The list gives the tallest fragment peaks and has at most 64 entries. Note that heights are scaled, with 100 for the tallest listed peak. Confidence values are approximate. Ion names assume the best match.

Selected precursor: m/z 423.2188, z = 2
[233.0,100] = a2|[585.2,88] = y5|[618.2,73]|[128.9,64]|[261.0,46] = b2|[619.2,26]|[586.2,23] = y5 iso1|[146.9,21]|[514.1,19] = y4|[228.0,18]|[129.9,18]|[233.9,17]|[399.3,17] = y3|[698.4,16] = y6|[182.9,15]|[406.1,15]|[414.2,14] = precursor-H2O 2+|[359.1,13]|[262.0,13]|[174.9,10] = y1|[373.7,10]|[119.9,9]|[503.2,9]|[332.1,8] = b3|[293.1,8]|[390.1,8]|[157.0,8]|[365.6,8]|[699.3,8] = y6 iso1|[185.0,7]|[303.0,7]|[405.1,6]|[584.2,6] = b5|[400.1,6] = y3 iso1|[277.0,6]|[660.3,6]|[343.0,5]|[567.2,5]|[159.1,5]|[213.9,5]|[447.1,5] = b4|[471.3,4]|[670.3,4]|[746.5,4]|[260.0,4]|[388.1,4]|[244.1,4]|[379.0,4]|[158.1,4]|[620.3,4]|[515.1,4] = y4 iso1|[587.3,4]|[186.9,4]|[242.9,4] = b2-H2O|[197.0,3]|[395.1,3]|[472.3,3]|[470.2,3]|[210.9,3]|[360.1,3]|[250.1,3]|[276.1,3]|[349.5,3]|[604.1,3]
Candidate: FLADHSR
Estimated probability: 99%
Monoisotopic mass: 844.4192 Da
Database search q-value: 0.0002
Neutral mass: 844.423 Da
Residues whose order the peaks leave open: none

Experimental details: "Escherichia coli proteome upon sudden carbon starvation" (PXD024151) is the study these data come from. Material from Escherichia coli was analysed. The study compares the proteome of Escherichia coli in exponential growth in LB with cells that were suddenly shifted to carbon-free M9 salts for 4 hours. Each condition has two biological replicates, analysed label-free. Recorded for this sample: material: cells. Peptides were generated by digestion with trypsin. Which instrument and fragmentation? LTQ Orbitrap Elite and CID. The fragment scans are low resolution (about ±0.5 m/z).